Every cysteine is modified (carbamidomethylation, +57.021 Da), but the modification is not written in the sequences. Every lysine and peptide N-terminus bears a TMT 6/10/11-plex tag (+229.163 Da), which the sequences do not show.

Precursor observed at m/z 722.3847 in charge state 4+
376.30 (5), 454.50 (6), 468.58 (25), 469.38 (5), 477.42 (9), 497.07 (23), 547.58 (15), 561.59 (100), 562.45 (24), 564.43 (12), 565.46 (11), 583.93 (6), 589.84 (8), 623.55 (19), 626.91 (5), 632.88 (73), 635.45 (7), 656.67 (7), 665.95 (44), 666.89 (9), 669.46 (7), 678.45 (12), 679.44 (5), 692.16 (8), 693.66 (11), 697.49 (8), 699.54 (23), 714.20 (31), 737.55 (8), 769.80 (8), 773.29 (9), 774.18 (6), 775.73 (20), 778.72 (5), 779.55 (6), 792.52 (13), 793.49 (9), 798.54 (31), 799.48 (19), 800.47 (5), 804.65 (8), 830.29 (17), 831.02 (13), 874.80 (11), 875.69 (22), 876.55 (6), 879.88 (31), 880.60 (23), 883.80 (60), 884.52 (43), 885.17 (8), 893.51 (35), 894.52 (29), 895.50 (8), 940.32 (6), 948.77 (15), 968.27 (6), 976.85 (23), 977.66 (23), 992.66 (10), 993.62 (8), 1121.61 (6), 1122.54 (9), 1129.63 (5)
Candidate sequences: {"ELYYHGEPLNVNVHVTNNSTK": 0.99}
Modifications: only the fixed ones
Elemental formula: C123[13C]8H202N32[15N]2O39
Calculated mass: 2885.5078 Da
Matched intensity: 43%
Backbone bonds with an ion: 14 of 20
Taxon: Homo sapiens
Precursor neutral mass: 2885.510 Da
Residues the ladder does not order: E1-Y3, G6-E7, P8-L9, N10-V11, H14-V15
What each peak is: 376.30 y1; 468.58 b5++; 477.42 y2; 497.07 b6++ or y7++; 561.59 b7++; 564.43 y3; 635.45 b3; 678.45 y4; 679.44 y4 M+1; 773.29 b11++; 778.72 y12++; 792.52 y5; 798.54 b4; 799.48 b4 M+1; 830.29 b12++; 879.88 b13++; 883.80 y14++; 893.51 y6; 976.85 y16++; 992.66 y7 or b6; 1121.61 b7; 1129.63 y8

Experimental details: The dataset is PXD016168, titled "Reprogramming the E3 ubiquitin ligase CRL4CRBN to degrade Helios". The origin of the sample is Homo sapiens. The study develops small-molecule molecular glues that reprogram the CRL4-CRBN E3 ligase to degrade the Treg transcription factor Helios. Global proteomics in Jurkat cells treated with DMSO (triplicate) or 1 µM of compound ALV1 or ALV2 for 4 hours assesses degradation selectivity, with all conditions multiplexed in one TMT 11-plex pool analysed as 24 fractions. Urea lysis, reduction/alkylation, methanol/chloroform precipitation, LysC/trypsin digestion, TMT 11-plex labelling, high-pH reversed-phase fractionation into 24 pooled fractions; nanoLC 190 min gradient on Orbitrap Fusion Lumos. Sample details: run type: fraction series; strain: Jurkat; material: cells; health: T-cell acute lymphoblastic leukemia cell line; time: 4 hours; tmt channels: vehicle (DMSO) x3, ALV1 1 µM, ALV2 1 µM; fraction: 24. Proteolytic enzyme: trypsin. Acquisition: CID on Orbitrap Fusion Lumos. Fragment tolerance: 0.5 m/z.